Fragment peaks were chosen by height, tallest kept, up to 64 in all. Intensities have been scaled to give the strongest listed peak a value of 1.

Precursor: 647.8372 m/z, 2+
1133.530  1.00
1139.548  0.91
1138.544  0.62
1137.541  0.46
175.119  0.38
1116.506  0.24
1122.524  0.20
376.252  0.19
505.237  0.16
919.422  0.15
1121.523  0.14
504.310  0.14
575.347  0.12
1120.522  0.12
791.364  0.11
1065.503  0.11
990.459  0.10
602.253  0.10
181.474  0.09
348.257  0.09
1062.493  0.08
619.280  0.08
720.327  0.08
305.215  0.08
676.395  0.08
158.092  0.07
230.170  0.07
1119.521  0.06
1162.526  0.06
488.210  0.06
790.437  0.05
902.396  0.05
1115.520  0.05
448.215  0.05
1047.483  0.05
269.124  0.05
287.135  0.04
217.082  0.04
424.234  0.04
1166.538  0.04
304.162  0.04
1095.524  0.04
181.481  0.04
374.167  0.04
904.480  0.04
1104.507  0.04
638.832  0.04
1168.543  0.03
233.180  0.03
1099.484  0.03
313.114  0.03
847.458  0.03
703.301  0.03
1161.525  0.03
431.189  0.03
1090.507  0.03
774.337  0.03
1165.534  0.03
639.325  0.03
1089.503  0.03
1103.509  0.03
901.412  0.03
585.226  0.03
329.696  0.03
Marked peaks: 175.119: y1, 304.162: y2, 448.215: y4, 505.237: y5, 619.280: y6, 720.327: y7, 791.364: y8, 919.422: y9, 376.252: b1, 504.310: b2, 575.347: b3, 676.395: b4, 790.437: b5, 847.458: b6, 904.480: b7, 158.092: y1-17, 287.135: y2-17, 374.167: y3-17, 431.189: y4-17, 488.210: y5-17, 602.253: y6-17, 703.301: y7-17, 774.337: y8-17, 901.412: y9-18, 902.396: y9-17, 348.257: a1, 638.832: p-18^2, 639.325: p-17^2, 305.215: whole tag
Interpretation: [TMTpro]-AQATNGGSER (confidence 99%)
PTMs: a TMTpro tag on the N-terminus
Theoretical neutral mass: 1293.6598 Da
Precursor mass error: +0.1 ppm
Source protein: F-box only protein 41 (Fbxo41, Q6NS60)
Residues: 442-451
Species: Mus musculus

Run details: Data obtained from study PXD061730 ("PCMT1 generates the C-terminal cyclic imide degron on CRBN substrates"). The study covers Homo sapiens and Mus musculus. The digesting enzyme was trypsin. Tandem mass spectra were obtained on Orbitrap Eclipse by means of HCD fragmentation.